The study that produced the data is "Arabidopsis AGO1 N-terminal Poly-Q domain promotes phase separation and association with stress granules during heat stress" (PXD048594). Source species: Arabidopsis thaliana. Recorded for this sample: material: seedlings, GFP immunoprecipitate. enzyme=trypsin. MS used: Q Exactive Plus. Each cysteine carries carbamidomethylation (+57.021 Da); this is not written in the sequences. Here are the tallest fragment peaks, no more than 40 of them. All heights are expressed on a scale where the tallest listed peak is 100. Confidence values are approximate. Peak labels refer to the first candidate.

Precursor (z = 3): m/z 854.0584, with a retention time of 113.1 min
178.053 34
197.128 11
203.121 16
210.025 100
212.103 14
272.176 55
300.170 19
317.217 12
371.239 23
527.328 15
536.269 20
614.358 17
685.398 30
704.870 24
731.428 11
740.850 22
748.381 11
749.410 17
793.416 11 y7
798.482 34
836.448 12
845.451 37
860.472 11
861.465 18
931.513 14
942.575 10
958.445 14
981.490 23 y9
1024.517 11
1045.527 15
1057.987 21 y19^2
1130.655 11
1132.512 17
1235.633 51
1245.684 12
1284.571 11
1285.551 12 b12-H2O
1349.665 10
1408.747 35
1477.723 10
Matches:
* ESTQPARMEESGFESTTISDVMK [weak, 60%]
* something unlisted [weak, 40%]